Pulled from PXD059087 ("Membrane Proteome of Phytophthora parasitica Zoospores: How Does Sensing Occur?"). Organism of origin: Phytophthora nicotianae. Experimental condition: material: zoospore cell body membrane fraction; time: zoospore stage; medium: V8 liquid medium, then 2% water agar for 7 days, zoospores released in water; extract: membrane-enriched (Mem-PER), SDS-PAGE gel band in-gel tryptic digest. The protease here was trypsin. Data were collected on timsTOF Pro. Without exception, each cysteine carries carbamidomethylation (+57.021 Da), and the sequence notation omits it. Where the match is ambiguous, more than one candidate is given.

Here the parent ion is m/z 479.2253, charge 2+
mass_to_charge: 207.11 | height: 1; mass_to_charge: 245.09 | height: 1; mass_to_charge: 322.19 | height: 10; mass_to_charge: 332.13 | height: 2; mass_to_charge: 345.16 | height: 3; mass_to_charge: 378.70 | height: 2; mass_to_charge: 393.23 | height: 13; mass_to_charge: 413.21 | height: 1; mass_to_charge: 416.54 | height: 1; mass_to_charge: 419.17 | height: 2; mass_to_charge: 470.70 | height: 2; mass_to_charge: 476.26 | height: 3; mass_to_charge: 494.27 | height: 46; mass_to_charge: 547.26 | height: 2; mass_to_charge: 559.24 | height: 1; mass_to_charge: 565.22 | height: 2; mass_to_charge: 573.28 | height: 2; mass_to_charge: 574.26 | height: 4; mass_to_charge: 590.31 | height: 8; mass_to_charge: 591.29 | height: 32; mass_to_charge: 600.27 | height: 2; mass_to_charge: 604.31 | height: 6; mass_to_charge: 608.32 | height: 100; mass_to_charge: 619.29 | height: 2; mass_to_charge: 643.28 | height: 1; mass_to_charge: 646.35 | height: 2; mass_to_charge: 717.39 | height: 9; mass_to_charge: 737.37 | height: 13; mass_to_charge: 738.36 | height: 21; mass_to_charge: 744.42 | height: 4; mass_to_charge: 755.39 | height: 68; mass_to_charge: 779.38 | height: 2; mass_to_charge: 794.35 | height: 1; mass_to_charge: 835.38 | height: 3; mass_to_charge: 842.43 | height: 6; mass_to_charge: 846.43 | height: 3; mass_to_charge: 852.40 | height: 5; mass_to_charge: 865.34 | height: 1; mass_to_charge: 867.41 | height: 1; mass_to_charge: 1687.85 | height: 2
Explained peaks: y2 322.19, b3-H2O 332.13, y3 393.23, y4-H2O 476.26, y4 494.27, b5 565.22, y5-H2O 590.31, y5-NH3 591.29, y5 608.32, y6-H2O 737.37, y6-NH3 738.36, y6 755.39
Interpretation: DSFNTAFR
P(correct): 0.99
Molecular formula: C42H60N12O14 | Matched intensity: 81% | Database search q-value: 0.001 | Neutral mass: 956.436 Da | Residues the ladder does not order: D1-S2, F7-R8